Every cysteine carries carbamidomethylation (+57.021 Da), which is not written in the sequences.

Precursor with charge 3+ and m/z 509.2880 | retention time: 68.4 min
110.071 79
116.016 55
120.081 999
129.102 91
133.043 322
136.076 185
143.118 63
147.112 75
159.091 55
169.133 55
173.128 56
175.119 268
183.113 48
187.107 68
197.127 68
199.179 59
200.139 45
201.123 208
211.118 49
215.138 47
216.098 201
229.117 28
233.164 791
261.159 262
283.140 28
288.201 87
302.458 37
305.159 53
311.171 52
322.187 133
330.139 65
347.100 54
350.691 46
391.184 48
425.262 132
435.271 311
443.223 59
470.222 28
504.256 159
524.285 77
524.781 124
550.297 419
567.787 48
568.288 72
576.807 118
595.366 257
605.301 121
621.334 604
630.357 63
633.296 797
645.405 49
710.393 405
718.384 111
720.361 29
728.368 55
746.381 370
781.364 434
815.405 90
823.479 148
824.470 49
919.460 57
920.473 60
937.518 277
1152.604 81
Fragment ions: 110.07 [immonium H]; 120.08 [immonium F]; 173.13 [IS-CO internal]; 175.12 [y(1)]; 183.11 [IS-H2O internal]; 201.12 [IS internal]; 216.10 [SQ internal]; 229.12 [ID internal]; 233.16 [a(2)]; 261.16 [b(2)]; 288.20 [y(2)]; 330.14 [SQN internal]; 425.26 [y(3)]; 443.22 [ISQN internal]; 524.29 [y(9)-H2O++]; 524.78 [y(9)-NH3++]; 576.81 [y(10)++]; 595.37 [y(5)]; 710.39 [y(6)]; 823.48 [y(7)]; 937.52 [y(8)]; 1152.60 [y(10)]
Best match: FIISQNIDGLHLR, 0.99
Modifications: none
Mass error: +0.6 ppm
Explained intensity: 46%
Cleavages seen: 9 of 12
Taxon: Nasonia vitripennis
Measured neutral mass: 1524.842 Da

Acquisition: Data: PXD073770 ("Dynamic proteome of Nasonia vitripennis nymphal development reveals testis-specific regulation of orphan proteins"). The sample derives from Nasonia vitripennis. Digestion: trypsin. Instrument for these spectra: Q Exactive HF.